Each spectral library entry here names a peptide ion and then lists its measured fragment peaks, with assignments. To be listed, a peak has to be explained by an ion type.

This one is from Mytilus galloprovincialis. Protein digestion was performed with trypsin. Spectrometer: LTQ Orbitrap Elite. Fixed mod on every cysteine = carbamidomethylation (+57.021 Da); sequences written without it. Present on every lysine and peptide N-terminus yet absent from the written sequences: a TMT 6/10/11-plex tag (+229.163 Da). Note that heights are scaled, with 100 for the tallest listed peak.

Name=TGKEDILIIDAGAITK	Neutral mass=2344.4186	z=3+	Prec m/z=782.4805
mz	Relative (%)	Annotation
230.170	73	cleaved tag
331.219	8	b1
376.276	38	y1
477.324	35	y2
551.830	10	b6(2+)
590.406	15	y3
661.444	9	y4
718.465	10	y5
770.458	10	b10-NH3(2+)
789.503	23	y6
904.531	21	y7
989.564	100	b5
1017.613	12	y8
1102.643	14	b6
1215.736	55	b7
1328.807	9	b8
Estimated probability: 99%

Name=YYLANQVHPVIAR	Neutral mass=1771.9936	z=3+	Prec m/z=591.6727
mz	Relative (%)	Annotation
101.070	11	imm(Q)
110.071	63	imm(H)
136.075	11	imm(Y)
175.119	28	y1
230.170	100	cleaved tag
310.212	9	int PVI
365.238	15	a1
393.233	22	b1
555.361	81	y5
556.296	47	b2
669.381	63	b3
692.419	17	y6
740.420	47	b4
826.462	8	a5
854.459	29	b5
982.513	16	b6
1081.590	9	b7
Estimated probability: 99%

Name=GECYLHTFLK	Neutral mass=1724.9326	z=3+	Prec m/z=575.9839
mz	Relative (%)	Annotation
110.071	100	imm(H)
120.081	9	imm(F)
133.043	7	imm(C(cam))
136.075	48	imm(Y)
230.170	73	cleaved tag
287.191	5	b1
376.275	50	y1
388.240	6	a2
416.234	27	b2
489.359	34	y2
548.269	34	a3
636.427	38	y3
711.333	69	a4
737.475	36	y4
739.327	73	b4
824.417	29	a5
852.413	38	b5
856.515	7	y5-H2O
874.529	5	y5
Estimated probability: 99%

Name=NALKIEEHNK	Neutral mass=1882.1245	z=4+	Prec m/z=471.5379
mz	Relative (%)	Annotation
102.054	9	imm(E)
110.071	91	imm(H)
230.170	100	cleaved tag
249.098	5	int EH-H2O
267.109	5	int EH
344.212	15	b1
376.275	37	y1
415.250	33	b2
473.290	6	y2-NH3
490.319	73	y2
528.333	14	b3
627.376	30	y3
756.419	8	y4
857.597	13	a4
885.591	84	b4
970.680	23	a5
998.675	31	b5
1099.721	23	a6
1127.718	62	b6
1228.766	30	a7
1256.760	24	b7
Estimated probability: 99%

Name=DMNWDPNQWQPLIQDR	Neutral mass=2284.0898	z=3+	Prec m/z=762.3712
mz	Relative (%)	Annotation
159.092	53	imm(W)
175.119	34	y1
183.149	20	int PL-CO
211.144	27	int PL
212.104	34	int PN
230.170	14	cleaved tag
340.162	13	int PNQ
345.197	18	b1
401.178	9	y3-NH3
476.237	19	b2
531.290	12	y4
590.282	50	b3
644.372	13	y5
741.425	97	y6
748.360	15	a4
776.356	10	b4
852.456	14	y7-NH3
869.479	26	y7
891.385	100	b5
1055.556	13	y8
Estimated probability: 99%